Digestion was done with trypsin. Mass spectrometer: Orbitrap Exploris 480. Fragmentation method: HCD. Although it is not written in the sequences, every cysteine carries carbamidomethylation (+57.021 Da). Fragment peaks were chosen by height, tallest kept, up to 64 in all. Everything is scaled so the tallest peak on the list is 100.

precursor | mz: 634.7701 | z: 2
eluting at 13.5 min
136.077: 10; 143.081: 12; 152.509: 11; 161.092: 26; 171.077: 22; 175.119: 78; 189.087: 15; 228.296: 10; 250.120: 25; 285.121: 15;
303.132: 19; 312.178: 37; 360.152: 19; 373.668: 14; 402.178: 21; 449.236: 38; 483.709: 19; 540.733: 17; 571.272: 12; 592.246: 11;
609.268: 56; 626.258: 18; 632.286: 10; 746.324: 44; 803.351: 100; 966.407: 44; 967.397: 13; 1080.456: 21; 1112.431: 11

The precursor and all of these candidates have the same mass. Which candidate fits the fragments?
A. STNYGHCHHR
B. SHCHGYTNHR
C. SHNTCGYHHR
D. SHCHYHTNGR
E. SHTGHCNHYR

Candidate A, STNYGHCHHR.

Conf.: very strong, 99%
Annotation:
m/z 175.119: y1
m/z 312.178: y2
m/z 449.236: y3
m/z 609.268: y4
m/z 746.324: y5
m/z 373.668: y5++
m/z 803.351: y6
m/z 402.178: y6++
m/z 966.407: y7
m/z 483.709: y7++
m/z 1080.456: y8
m/z 540.733: y8++
m/z 189.087: b2
m/z 303.132: b3
m/z 592.246: y4-NH3
m/z 171.077: b2-H2O
m/z 285.121: b3-H2O
m/z 161.092: a2
m/z 626.258: prec-NH3++
m/z 136.077: imm(Y)